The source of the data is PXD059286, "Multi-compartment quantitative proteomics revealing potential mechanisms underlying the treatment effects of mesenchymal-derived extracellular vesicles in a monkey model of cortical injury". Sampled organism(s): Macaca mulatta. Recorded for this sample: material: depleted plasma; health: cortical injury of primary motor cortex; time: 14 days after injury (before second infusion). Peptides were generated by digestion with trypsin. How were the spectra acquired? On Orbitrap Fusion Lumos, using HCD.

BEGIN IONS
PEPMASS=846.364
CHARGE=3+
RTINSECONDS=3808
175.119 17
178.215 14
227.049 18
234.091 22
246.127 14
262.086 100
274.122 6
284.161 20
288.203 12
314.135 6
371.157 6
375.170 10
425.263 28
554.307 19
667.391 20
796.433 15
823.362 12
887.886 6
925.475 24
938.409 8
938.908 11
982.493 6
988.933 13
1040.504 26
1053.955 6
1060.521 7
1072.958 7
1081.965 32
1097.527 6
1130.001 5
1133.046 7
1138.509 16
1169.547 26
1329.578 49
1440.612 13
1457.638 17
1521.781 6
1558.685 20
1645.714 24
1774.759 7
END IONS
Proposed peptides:
1. TC(+57.02)IGETTESTQC(+57.02)EDEELEHLR - 0.99
Elemental formula: C100H161N29O44S2 | Monoisotopic mass: 2536.0694 Da | Explained intensity: 85% | Cleavages seen: 18 of 20 | Precursor neutral mass: 2536.070 Da
Identified fragments: 262.086: b2, 1329.578: y10, 1081.965: y18++, 425.263: y3, 1169.547: y9, 1040.504: y8, 925.475: y7, 1645.714: y13, 234.091: a2, 1558.685: y12, 667.391: y5, 554.307: y4, 175.119: y1, 1457.638: y11, 1138.509: y19++, 796.433: y6, 246.127: internal C(+57.02)I-CO, 988.933: y16++, 1440.612: y11-NH3, 288.203: y2, 823.362: y13++, 938.908: y15++ isotope, 375.170: b3, 938.409: y15++, 1072.958: y18-H2O++, 1774.759: y14, 274.122: internal C(+57.02)I, 887.886: y14++, 1130.001: y19-NH3++